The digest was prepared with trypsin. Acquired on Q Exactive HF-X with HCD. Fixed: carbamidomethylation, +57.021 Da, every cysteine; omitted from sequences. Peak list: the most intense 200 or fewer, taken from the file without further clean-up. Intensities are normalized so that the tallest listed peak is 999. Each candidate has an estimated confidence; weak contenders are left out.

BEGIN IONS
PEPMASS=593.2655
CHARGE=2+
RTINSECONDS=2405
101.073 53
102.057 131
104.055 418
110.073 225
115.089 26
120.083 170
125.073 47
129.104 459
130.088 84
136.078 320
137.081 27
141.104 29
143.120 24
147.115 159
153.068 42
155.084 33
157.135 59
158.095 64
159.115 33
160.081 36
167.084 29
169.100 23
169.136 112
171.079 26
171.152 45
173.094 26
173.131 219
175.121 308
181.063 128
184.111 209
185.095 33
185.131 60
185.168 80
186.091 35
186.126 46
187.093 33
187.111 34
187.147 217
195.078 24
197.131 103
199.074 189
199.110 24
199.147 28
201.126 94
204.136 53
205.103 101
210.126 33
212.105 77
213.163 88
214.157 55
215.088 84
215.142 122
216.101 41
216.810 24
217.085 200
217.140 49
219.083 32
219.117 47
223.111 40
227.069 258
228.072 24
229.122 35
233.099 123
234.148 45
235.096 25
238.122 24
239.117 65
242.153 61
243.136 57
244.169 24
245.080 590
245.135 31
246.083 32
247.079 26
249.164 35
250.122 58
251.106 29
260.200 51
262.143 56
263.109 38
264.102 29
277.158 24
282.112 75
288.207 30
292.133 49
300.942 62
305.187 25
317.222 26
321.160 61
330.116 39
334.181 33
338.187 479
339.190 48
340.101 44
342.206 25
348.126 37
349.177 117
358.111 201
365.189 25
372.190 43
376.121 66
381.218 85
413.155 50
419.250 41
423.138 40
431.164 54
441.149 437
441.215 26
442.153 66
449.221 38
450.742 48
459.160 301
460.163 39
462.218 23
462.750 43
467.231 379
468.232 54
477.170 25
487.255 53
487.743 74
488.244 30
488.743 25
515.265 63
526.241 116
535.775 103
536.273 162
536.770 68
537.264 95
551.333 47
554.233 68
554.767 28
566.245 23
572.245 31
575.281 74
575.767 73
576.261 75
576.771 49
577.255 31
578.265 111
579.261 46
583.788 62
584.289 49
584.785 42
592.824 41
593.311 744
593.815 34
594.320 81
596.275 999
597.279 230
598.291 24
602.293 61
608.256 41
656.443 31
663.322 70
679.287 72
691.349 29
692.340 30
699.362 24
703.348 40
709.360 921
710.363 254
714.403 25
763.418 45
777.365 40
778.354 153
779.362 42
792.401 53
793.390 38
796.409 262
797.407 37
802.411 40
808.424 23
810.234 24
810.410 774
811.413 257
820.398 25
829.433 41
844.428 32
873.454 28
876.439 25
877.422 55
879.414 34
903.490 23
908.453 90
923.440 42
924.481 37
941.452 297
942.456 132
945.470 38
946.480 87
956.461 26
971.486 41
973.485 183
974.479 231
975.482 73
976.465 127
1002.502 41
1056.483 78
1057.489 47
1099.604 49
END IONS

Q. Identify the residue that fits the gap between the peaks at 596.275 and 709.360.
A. Here the gap is 113.085, a match for leucine or isoleucine (L/I) with its residue mass of 113.084.

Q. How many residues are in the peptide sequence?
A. Length: 9 residues.

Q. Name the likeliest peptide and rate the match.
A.
* EDMTLEEYR [99%]

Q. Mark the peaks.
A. 596.275 y4+, 709.360 y5+, 810.410 y6+, 245.080 b2+, 338.187 y2+, 104.055 Imm-M, 467.231 y3+, 136.078 Imm-Y, 175.121 y1+, 459.160 b4-H2O+, 941.452 y7+, 227.069 b2-H2O+, 811.413 y6+ isotope, 710.363 y5+ isotope, 597.279 y4+ isotope, 187.147 int TL-CO, 358.111 b3-H2O+, 217.085 a2+, 942.456 y7+ isotope, 102.057 a1+, 233.099 int MT, 215.142 int TL, 578.265 y4-H2O+, 197.131 int TL-H2O, 205.103 int MT-CO, 215.088 int MT-H2O, 1056.483 y8+, 376.121 b3+, 158.095 y1-NH3+, 321.160 y2-NH3+, 243.136 int LE, 468.232 y3+ isotope, 792.401 y6-H2O+, 339.190 y2+ isotope, 1057.489 y8+ isotope, 923.440 y7-H2O+, 460.163 b4-H2O+ isotope, 449.221 y3-H2O+, 793.390 y6-NH3+, 348.126 a3+, 246.083 b2+ isotope, 219.083 int DM-CO, 572.245 b5-H2O+, 692.340 y5-NH3+, 691.349 y5-H2O+, 137.081 Imm-Y isotope, 247.079 int DM, 477.170 b4+, 228.072 b2-H2O+ isotope